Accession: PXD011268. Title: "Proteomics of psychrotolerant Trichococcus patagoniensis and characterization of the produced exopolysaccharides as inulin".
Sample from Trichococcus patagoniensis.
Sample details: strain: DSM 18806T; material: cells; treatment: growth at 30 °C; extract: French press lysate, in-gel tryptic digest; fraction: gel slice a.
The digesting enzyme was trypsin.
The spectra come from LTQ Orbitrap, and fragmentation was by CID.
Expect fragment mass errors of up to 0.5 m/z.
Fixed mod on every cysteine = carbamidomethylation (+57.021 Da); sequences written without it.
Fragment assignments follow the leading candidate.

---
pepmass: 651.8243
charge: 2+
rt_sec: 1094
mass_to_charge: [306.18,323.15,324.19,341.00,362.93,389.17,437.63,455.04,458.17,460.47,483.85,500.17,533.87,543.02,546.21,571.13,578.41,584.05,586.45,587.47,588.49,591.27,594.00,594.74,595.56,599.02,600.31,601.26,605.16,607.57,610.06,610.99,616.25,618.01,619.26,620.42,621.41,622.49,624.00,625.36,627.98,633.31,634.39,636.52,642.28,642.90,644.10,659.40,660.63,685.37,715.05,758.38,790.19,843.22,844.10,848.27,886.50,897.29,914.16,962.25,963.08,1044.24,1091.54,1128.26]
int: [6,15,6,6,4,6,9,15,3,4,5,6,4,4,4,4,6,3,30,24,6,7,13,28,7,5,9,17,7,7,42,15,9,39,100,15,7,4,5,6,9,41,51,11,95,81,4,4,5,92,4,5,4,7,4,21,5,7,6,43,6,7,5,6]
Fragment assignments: y3 at 389.17, y6 at 685.37, y7 at 848.27, y8 at 962.25, y9²⁺ at 546.21, y10²⁺ at 594.74, b3 at 341.00, b4 at 455.04, b5 at 618.01, b6 at 715.05, b7 at 843.22, b8 at 914.16, b10 at 1128.26, y5-NH3 at 571.13, b3-H2O at 323.15, b5-NH3 at 601.26, b8-NH3 at 897.29, prec-H2O²⁺ at 642.90, b7+i at 844.10, y8+i at 963.08
Putative IDs:
#1 NPENYPQATIR (0.99)
Monoisotopic mass: 1301.6364 Da | Explained intensity: 40% | Cleavages seen: 9 of 10 | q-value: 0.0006 | Organism: Trichococcus patagoniensis | Stretches of unproven order: T9-I10